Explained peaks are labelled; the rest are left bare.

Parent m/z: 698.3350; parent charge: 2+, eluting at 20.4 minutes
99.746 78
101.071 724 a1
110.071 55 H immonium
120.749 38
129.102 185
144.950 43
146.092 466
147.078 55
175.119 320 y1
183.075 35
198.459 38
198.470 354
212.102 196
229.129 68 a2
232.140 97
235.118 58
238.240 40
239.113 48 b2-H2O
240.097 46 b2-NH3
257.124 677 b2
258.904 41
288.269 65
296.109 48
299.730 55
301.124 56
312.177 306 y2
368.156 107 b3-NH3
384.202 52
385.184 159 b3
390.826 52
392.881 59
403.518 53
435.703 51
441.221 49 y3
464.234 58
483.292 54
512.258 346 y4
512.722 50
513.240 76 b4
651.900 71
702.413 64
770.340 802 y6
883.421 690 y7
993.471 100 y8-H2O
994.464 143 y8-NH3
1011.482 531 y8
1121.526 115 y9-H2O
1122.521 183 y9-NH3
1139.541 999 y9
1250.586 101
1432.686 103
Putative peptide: [Carbamidomethyl]-AQQQIEEAEHR [long shot]

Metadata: Sample species: Schistosoma mansoni. Experimental condition: material: esophageal fragment of adult worm; time: adult, 45 days after mouse infection. Proteins were cut into peptides with trypsin. Instrument = Q Exactive HF.